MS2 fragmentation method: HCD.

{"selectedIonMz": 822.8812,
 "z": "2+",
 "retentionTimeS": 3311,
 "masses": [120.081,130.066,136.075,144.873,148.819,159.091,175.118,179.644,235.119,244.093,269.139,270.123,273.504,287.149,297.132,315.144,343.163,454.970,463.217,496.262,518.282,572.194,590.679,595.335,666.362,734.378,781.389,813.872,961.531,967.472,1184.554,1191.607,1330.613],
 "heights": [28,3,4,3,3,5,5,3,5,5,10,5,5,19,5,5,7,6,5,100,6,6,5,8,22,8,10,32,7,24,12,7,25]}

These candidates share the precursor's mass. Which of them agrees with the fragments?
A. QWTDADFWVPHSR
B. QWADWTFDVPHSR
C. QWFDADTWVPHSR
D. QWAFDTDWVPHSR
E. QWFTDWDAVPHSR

Candidate E. A count of matched b and y ions gives 5 for A, 5 for B, 5 for C, 5 for D and 8 for E.

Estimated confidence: almost certain
Fragment matches: {"120.081": "F immonium", "159.091": "W immonium", "175.118": "y1", "235.119": "internal PH", "287.149": "a2", "297.132": "b2-H2O", "315.144": "b2", "496.262": "y4", "595.335": "y5", "666.362": "y6", "781.389": "y7", "813.872": "precursor-H2O^2+", "967.472": "y8", "1330.613": "y11"}